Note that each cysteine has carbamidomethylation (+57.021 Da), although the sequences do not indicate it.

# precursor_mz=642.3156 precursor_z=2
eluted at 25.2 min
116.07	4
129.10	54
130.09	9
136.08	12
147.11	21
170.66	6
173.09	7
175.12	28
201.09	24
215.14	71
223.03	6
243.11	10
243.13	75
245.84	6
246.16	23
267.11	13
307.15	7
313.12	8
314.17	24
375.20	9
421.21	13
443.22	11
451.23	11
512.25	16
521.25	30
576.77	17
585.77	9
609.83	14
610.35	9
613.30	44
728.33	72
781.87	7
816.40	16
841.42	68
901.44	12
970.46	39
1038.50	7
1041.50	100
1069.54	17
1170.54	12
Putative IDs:
#1 LEAELN[+0.9840]THEAR [0.99]
Mods: deamidation on N6
Chemical formula: C53H86N16O21
Calculated monoisotopic mass: 1282.6153 Da
Neutral mass: 1282.617 Da
Residues the ladder does not order: none
Peaks accounted for:
116.07	4 "unassigned"
129.10	54 "unassigned"
130.09	9 "unassigned"
136.08	12 "unassigned"
147.11	21 "unassigned"
170.66	6 "unassigned"
173.09	7 "internal EA-CO"
175.12	28 "y1"
201.09	24 "internal EA"
215.14	71 "a2"
223.03	6 "unassigned"
243.11	10 "unassigned"
243.13	75 "b2"
245.84	6 "unassigned"
246.16	23 "y2"
267.11	13 "internal HE"
307.15	7 "y5++"
313.12	8 "unassigned"
314.17	24 "b3"
375.20	9 "y3"
421.21	13 "y7++"
443.22	11 "b4"
451.23	11 "unassigned"
512.25	16 "y4"
521.25	30 "y9++"
576.77	17 "y10-H2O++"
585.77	9 "y10++"
609.83	14 "unassigned"
610.35	9 "unassigned"
613.30	44 "y5"
728.33	72 "y6"
781.87	7 "unassigned"
816.40	16 "unassigned"
841.42	68 "y7"
901.44	12 "unassigned"
970.46	39 "y8"
1038.50	7 "unassigned"
1041.50	100 "y9"
1069.54	17 "unassigned"
1170.54	12 "y10"

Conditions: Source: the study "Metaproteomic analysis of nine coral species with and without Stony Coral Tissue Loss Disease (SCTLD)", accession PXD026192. Conditions of this sample: organism: Dichocoenia stokesii; material: coral nubbin (tissue with skeleton). The sample was digested using trypsin. For these measurements the instrument was Orbitrap Fusion Lumos.